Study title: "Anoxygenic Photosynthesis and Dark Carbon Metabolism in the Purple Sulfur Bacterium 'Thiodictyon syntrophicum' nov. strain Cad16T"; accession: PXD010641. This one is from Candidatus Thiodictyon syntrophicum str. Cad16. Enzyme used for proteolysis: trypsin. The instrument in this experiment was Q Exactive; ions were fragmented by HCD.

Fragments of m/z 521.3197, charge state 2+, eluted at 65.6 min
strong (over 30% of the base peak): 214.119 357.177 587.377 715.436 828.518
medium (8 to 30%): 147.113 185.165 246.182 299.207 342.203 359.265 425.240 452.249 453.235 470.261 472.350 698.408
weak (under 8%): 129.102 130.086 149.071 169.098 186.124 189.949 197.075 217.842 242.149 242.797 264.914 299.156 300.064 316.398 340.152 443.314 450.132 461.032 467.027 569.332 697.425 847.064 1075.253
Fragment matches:
129.102: y1-H2O
130.086: y1-NH3
147.113: y1
186.124: a3
214.119: b3
242.149: int IQ
246.182: y2
342.203: int DLL
357.177: int IQD
359.265: y3
470.261: int IQDL
472.350: y4
587.377: y5
697.425: y6-H2O
698.408: y6-NH3
715.436: y6
828.518: y7
Putative peptide: GGVIQDLLVK - 0.99
PTMs: none
Molecular formula: C47H84N12O14
Calculated mass: 1040.6230 Da
Error: +1.8 ppm
Backbone bonds with an ion: 7 of 9
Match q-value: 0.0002
Species: Candidatus Thiodictyon
Measured neutral mass: 1040.625 Da
Order not fixed by the main ion series: G1-V3